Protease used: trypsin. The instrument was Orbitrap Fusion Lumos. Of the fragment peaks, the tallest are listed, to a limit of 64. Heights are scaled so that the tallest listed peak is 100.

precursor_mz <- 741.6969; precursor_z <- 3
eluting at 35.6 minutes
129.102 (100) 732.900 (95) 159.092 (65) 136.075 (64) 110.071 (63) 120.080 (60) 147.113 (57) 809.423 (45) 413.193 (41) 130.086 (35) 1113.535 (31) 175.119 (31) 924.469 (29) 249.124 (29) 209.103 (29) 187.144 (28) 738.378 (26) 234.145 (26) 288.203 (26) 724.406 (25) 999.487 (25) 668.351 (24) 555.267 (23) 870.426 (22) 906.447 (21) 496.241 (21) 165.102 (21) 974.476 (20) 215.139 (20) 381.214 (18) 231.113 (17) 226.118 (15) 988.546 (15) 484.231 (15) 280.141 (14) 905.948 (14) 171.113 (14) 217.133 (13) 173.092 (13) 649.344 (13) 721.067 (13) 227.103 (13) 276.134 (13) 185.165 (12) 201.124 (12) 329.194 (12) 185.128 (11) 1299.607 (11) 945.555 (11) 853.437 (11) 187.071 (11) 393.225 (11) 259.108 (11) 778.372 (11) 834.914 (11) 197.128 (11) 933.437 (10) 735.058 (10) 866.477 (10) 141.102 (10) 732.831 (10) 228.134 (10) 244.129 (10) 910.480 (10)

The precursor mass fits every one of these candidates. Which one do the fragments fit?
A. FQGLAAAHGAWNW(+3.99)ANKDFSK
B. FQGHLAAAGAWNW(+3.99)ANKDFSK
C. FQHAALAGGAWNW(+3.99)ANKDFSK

Best fit: C
b and y ion matches: 13 for A, 13 for B and 21 for C.

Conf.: fairly high, 90%
Fragment matches: 110.071: Imm-H, 120.080: Imm-F, 129.102: y1-H2O, 130.086: y1-NH3, 147.113: y1, 159.092: Imm-W, 185.128: internal AL, 209.103: internal HA, 234.145: y2, 244.129: internal KD, 259.108: b2-NH3, 276.134: b2, 280.141: internal HAA, 381.214: y3, 393.225: internal HAAL, 413.193: b3, 484.231: b4, 496.241: y4, 555.267: b5, 668.351: b6, 738.378: y6, 778.372: y14++, 809.423: y7, 834.914: y15++, 853.437: b9, 870.426: y16++, 905.948: y17++, 906.447: y17++ isotope, 924.469: b10, 974.476: y18++, 999.487: y8, 1113.535: y9, 1299.607: y10